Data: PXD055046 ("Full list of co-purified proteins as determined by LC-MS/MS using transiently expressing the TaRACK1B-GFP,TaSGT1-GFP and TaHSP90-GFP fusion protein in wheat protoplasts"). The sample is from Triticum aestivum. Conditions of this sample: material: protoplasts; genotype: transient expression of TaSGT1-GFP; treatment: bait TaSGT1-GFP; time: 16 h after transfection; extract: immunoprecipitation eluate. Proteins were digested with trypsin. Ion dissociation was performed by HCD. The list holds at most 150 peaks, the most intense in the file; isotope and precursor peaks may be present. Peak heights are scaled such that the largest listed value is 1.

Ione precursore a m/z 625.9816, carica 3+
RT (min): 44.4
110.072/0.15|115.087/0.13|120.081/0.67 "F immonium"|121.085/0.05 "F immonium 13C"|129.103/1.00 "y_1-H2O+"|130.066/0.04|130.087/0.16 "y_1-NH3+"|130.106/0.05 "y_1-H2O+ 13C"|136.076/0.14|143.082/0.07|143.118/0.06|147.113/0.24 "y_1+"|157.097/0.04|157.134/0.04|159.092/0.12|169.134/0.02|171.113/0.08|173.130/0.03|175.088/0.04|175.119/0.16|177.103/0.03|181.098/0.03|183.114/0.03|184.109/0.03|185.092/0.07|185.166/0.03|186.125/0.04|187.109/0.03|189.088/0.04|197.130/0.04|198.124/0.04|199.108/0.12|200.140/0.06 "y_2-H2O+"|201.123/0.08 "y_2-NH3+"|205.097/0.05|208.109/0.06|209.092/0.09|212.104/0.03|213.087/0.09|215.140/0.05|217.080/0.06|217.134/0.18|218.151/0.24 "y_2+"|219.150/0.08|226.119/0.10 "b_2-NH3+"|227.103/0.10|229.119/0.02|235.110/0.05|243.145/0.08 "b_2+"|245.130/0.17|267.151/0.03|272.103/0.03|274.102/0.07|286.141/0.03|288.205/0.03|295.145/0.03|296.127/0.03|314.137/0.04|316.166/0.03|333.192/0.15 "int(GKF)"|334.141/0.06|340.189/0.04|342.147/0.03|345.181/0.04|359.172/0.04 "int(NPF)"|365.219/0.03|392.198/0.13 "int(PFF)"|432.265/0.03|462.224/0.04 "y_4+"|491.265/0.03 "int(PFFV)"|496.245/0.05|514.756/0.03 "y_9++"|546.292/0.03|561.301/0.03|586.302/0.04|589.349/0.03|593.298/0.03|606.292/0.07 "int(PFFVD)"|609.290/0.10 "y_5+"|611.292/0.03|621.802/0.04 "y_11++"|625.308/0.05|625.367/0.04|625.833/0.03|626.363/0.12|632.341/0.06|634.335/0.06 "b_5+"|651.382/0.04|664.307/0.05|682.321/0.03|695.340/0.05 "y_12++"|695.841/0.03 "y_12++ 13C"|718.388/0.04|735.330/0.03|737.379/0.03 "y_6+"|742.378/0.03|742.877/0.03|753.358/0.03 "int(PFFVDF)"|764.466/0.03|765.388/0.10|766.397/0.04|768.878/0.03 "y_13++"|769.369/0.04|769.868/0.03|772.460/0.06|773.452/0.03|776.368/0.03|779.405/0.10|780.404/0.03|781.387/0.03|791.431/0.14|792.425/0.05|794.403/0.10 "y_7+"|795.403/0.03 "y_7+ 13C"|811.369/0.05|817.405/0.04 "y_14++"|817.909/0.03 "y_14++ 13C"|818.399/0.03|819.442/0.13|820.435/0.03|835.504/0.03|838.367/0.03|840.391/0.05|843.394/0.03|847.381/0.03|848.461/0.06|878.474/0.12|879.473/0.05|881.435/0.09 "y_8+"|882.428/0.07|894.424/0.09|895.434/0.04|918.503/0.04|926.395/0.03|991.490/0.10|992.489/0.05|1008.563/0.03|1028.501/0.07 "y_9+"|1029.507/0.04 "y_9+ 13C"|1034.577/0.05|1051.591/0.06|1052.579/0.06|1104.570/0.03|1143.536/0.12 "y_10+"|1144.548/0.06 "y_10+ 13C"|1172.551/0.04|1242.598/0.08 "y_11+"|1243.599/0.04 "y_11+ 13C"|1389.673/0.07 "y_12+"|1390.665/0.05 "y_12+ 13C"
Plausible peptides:
- KNPFFVDFSGKFEDAK | 0.99
PTMs: none
Chemical formula: C89H126N20O25
Share of listed intensity explained: 42%
Bond coverage: 13 of 15
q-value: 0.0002
Precursor neutral mass: 1874.923 Da